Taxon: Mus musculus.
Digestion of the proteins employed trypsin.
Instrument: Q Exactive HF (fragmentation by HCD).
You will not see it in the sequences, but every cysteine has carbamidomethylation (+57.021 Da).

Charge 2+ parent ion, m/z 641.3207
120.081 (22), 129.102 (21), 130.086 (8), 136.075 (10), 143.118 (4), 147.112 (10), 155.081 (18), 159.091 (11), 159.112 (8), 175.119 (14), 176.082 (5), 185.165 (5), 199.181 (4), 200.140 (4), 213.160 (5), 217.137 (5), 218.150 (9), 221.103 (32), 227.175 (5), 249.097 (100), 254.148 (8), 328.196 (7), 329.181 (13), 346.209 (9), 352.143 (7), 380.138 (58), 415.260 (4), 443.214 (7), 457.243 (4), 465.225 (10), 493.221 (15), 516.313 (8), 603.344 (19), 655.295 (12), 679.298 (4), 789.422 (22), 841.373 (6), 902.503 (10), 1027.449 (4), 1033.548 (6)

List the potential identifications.
[Gln->pyro-Glu]-QHMLWSGIQAK
Match probability: 99%

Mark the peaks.
249.097 b_2+; 380.138 b_3+; 221.103 a_2+; 789.422 y_7+; 129.102 y_1-H2O+; 603.344 y_6+; 493.221 b_4+; 329.181 y_3-NH3+; 159.091 imm(W); 147.112 y_1+; 902.503 y_8+; 465.225 a_4+; 346.209 y_3+; 218.150 y_2+; 130.086 y_1-NH3+; 516.313 y_5+; 328.196 y_3-H2O+; 352.143 a_3+; 1033.548 y_9+; 679.298 b_5+; 200.140 y_2-H2O+

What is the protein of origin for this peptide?
DNA-directed RNA polymerase III subunit RPC5 (Polr3e, Q9CZT4), residues 419 to 429.

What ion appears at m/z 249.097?
The ion b_2+ accounts for m/z 249.097: the first 2 residues (QH), charge 1+.

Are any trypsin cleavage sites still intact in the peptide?
It has none.